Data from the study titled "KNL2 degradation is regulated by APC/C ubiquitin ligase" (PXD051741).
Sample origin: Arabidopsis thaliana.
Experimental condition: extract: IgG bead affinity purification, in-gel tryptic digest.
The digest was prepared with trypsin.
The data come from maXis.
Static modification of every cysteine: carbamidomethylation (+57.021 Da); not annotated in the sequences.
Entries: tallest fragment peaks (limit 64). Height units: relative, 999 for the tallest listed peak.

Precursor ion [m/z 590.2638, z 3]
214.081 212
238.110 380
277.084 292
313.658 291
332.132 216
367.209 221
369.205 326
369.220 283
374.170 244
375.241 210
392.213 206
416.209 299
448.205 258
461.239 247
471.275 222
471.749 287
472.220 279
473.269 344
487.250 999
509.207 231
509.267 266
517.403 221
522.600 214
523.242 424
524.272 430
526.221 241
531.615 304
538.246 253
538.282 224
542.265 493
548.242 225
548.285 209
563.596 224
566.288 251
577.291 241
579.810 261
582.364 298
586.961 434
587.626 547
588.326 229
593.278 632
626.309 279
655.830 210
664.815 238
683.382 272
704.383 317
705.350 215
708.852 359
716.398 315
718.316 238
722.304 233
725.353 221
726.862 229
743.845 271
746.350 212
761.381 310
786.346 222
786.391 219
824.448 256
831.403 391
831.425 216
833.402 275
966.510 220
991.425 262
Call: M[+15.9949]ETVCDSVDTKPQDK, very likely, 90%
Molecular formula: C70H117N19O30S2 | Calculated mass: 1767.7655 Da | Precursor mass error: +2.3 ppm | Intensity explained: 13% | Backbone bonds with an ion: 5 of 14 | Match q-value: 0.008 | Measured neutral mass: 1767.770 Da
What each peak is: {"277.08": "b2+", "416.21": "y7++", "487.25": "y4+", "509.27": "y9++", "716.40": "y6+", "831.43": "y7+"}